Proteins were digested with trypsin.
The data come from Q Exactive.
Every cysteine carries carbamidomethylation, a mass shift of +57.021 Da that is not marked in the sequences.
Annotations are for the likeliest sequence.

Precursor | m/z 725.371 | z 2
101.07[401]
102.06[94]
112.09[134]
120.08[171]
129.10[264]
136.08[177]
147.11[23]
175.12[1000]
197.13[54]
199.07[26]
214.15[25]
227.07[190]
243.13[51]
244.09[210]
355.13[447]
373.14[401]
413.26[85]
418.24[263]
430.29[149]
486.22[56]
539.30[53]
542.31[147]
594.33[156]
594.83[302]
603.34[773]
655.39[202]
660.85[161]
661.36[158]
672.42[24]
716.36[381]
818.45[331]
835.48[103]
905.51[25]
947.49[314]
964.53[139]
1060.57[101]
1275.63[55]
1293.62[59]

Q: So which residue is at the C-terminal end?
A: R, arginine.

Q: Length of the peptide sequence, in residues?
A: Residues: 11.

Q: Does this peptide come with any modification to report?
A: Nope.

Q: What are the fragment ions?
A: 175.12 y1 +R, 430.29 y3 +VR, 672.42 y5 +LE, 835.48 y6 +Y, 418.24 y6++, 964.53 y7 +E, 539.30 y8++ +L, 603.34 y9++ +Q, 660.85 y10++ +D, 373.14 b3 +EDQ, 486.22 b4 +L, 1275.63 b10, 413.26 y3-NH3, 542.31 y4-NH3, 655.39 y5-NH3, 818.45 y6-NH3, 947.49 y7-NH3, 1060.57 y8-NH3, 594.33 y9-H2O++, 594.83 y9-NH3++, 227.07 b2-H2O, 355.13 b3-H2O, 102.06 a1, 716.36 precursor-H2O++, 243.13 LE internal, 244.09 DQ internal, 101.07 imm Q, 112.09 imm R-NH3, 136.08 imm Y

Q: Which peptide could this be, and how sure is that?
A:
1. EDQLEYLEVRR (99%)

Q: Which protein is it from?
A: Heat shock protein 83-1 (LMXM_32_0312, E9B3L2), residues 177 to 187.

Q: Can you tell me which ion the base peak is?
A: The ion y1 accounts for m/z 175.12: the last residue (R), charge 1+.